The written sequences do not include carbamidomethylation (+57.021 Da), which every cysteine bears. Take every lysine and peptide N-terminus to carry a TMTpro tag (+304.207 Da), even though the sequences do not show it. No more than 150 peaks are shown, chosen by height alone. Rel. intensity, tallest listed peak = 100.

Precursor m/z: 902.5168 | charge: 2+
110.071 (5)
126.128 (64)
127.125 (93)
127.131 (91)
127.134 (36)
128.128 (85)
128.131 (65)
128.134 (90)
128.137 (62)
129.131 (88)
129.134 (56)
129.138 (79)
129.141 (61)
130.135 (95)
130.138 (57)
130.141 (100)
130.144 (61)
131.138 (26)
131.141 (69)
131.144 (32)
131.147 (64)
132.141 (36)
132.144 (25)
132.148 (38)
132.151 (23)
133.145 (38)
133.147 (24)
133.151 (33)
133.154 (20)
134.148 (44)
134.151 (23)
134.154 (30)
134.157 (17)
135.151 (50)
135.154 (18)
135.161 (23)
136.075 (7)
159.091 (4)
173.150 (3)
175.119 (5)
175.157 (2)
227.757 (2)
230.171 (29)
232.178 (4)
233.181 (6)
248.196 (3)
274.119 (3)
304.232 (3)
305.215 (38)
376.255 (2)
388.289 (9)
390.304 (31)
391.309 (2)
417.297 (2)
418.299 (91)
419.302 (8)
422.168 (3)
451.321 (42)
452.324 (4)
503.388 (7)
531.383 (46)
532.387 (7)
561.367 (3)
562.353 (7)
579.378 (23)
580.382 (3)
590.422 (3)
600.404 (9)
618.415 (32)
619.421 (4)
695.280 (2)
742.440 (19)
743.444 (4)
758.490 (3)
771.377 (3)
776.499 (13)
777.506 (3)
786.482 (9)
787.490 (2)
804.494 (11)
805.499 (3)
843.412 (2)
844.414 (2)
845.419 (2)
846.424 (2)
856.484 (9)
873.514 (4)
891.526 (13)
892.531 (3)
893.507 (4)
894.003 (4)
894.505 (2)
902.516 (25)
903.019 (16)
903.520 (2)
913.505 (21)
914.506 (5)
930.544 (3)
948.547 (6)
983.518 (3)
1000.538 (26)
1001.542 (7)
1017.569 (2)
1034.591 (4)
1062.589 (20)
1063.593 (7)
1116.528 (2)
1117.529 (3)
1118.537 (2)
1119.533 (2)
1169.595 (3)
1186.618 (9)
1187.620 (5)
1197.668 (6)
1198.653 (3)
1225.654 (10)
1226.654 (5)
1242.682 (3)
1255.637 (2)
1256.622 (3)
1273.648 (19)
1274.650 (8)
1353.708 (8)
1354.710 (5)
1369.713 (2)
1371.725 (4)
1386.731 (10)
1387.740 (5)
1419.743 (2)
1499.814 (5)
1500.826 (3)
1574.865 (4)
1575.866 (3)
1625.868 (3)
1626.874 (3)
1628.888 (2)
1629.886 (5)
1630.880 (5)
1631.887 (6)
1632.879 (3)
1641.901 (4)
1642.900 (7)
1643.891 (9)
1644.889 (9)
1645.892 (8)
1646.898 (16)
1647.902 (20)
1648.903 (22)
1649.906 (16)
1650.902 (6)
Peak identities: 126.128 = reporter | 127.125 = reporter | 127.131 = reporter | 127.134 = reporter | 128.128 = reporter | 128.131 = reporter | 128.134 = reporter | 128.137 = reporter | 129.131 = reporter | 129.134 = reporter | 129.138 = reporter | 129.141 = reporter | 130.135 = reporter | 130.138 = reporter | 130.141 = reporter | 130.144 = reporter | 131.138 = reporter | 131.141 = reporter | 131.144 = reporter | 131.147 = reporter | 132.141 = reporter | 132.144 = reporter | 132.148 = reporter | 132.151 = reporter | 133.145 = reporter | 133.147 = reporter | 133.151 = reporter | 133.154 = reporter | 134.148 = reporter | 134.151 = reporter | 134.154 = reporter | 134.157 = reporter | 135.151 = reporter | 135.154 = reporter | 135.161 = reporter | 136.075 = imm Y | 159.091 = imm W | 274.119 = int SW | 305.215 = tag ion | 390.304 = a1+ | 391.309 = a1+ isotope | 418.299 = b1+ | 419.302 = b1+ isotope | 422.168 = int SGNY | 451.321 = y1+ | 452.324 = y1+ isotope | 503.388 = a2+ | 531.383 = b2+ | 532.387 = b2+ isotope | 561.367 = y2-H2O+ | 562.353 = y2-NH3+ | 579.378 = y2+ | 580.382 = y2+ isotope | 590.422 = a3+ | 600.404 = b3-H2O+ | 618.415 = b3+ | 619.421 = b3+ isotope | 742.440 = y3+ | 743.444 = y3+ isotope | 776.499 = a4+ | 777.506 = a4+ isotope | 786.482 = b4-H2O+ | 787.490 = b4-H2O+ isotope | 804.494 = b4+ | 805.499 = b4+ isotope | 856.484 = y4+ | 873.514 = b5-H2O+ | 891.526 = b5+ | 892.531 = b5+ isotope | 893.507 = precursor-H2O++ | 894.003 = precursor-H2O++ isotope | 894.505 = precursor-H2O++ 2nd isotope | 902.516 = precursor++ | 903.019 = precursor++ isotope | 903.520 = precursor++ 2nd isotope | 913.505 = y5+ | 914.506 = y5+ isotope | 930.544 = b6-H2O+ | 948.547 = b6+ | 983.518 = y6-NH3+ | 1000.538 = y6+ | 1001.542 = y6+ isotope | 1034.591 = a7+ | 1062.589 = b7+ | 1063.593 = b7+ isotope | 1169.595 = y7-NH3+ | 1186.618 = y7+ | 1187.620 = y7+ isotope | 1225.654 = b8+ | 1226.654 = b8+ isotope | 1255.637 = y8-H2O+ | 1256.622 = y8-NH3+ | 1273.648 = y8+ | 1274.650 = y8+ isotope | 1353.708 = b9+ | 1354.710 = b9+ isotope | 1369.713 = y9-NH3+ | 1386.731 = y9+ | 1387.740 = y9+ isotope
Best match: LISWSGNYQK
Confidence: 0.99
Could also be: none in contention
Elemental formula: C71[13C]14H132N16[15N]4O22; Precursor error: +0.8 ppm; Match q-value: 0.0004; From protein: Echinoderm microtubule-associated protein-like 1 (EML1, O00423); Neutral mass: 1803.019 Da; Order taken from the database: none

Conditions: The sample was sourced from Homo sapiens. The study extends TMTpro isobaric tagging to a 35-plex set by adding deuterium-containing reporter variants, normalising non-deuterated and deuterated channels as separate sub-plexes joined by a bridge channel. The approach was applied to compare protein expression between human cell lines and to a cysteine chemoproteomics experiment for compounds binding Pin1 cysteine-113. Protein cleavage by trypsin. Peptide fragmentation: HCD.